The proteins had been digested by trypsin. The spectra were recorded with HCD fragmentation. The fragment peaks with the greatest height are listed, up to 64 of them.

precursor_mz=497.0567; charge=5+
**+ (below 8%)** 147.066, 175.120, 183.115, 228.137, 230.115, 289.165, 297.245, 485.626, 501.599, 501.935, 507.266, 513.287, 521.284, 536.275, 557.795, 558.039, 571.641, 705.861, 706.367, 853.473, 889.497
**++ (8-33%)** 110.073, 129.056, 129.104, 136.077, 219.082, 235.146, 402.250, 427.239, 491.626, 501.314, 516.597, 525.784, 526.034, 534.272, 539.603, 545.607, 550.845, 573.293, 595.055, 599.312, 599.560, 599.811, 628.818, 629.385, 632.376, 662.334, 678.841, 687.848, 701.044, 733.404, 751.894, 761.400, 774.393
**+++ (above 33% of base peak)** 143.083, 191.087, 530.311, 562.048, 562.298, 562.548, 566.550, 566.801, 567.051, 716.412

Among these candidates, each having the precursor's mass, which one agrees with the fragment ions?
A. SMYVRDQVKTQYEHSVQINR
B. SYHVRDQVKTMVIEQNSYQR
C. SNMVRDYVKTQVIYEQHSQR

It is A, SMYVRDQVKTQYEHSVQINR.

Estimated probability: 99%
Fragment assignments: 175.120 (y1); 289.165 (y2); 402.250 (y3); 530.311 (y4); 629.385 (y5); 716.412 (y6); 853.473 (y7); 427.239 (y7(2+)); 573.293 (y9(2+)); 687.848 (y11(2+)); 751.894 (y12(2+)); 501.599 (y12(3+)); 219.082 (b2); 513.287 (y4-NH3); 678.841 (y11-H2O(2+)); 191.087 (a2); 534.272 (YVRD internal); 110.073 (imm. H); 136.077 (imm. Y); 501.935 (y12(3+)+i)